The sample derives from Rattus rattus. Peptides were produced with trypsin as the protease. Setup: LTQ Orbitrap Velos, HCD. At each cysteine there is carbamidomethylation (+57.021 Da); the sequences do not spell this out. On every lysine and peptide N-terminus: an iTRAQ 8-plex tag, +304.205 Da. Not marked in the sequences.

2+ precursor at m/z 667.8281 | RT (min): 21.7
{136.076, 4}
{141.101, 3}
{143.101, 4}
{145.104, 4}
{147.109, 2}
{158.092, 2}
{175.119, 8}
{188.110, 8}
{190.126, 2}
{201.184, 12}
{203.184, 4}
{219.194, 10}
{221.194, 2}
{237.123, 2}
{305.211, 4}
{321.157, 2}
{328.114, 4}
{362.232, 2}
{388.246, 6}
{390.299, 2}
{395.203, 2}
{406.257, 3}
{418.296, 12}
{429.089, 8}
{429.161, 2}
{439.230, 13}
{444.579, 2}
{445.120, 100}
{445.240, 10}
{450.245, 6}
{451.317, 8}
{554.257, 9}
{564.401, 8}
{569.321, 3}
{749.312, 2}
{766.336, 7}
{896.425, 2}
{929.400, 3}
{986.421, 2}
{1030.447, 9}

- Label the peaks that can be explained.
  136.08 (Imm-Y) | 158.09 (y1-NH3) | 175.12 (y1) | 305.21 (intact tag) | 321.16 (y2-NH3) | 328.11 (int PDD) | 406.26 (b1) | 429.16 (int PDDT) | 439.23 (y3) | 554.26 (y4) | 569.32 (b2) | 749.31 (y6-NH3) | 766.34 (y6) | 896.43 (b5) | 929.40 (y7)

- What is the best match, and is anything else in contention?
  TYPDDTYR (confidence 99%)

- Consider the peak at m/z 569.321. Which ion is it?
  m/z 569.321 is labelled b2, which refers to the first 2 residues (TY), charge 1+.

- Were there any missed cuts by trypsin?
  Zero missed sites.

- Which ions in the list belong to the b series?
  b1, b2 and b5.

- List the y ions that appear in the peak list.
  y1, y3, y4, y6 and y7.